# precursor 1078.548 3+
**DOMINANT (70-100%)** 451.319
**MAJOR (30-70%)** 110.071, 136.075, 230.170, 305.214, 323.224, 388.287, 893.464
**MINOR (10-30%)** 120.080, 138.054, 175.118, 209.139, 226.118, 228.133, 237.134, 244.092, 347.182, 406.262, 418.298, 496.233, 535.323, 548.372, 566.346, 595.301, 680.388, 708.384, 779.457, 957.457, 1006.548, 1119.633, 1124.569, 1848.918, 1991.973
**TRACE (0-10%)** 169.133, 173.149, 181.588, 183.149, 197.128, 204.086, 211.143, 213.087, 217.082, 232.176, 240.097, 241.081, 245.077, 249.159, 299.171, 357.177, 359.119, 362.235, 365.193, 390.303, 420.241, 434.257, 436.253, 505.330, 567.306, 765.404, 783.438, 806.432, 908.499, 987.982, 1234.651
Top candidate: HVQMVLGQLIDENYLDQLSEEVNDK[+304.2071]
Match probability: 0.99
Formula: C134[13C]7H226N34[15N]2O48S; Explained intensity: 54%; Backbone bonds with an ion: 16 of 24; Protein match: E3 UFM1-protein ligase 1 (Ufl1, Q8CCJ3); Taxon: Mus musculus; Order not shown by the fragments: H1-V2, E12-L18, S19-E20
Marked peaks: 451.319 y1, 566.346 y2, 680.388 y3, 779.457 y4, 908.499 y5, 1124.569 y7, 237.134 b2, 365.193 b3, 496.233 b4, 595.301 b5, 708.384 b6, 765.404 b7, 893.464 b8, 1006.548 b9, 1119.633 b10, 1234.651 b11, 347.182 b3-H2O, 209.139 a2, 567.306 a5, 217.082 internal-SE, 228.133 internal-VQ, 244.092 internal-EN, 245.077 internal-DE, 299.171 internal-LGQ, 357.177 internal-LDQ, 359.119 internal-DEN, 110.071 imm(H), 136.075 imm(Y), 305.214 cleaved tag

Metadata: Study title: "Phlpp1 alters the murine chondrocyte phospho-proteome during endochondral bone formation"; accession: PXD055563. In terms of species, the sample is from Mus musculus. The sample: material: chondrocytes; extract: total protein (unenriched); fraction: 09. The protease here was trypsin. The data come from Orbitrap Fusion Lumos.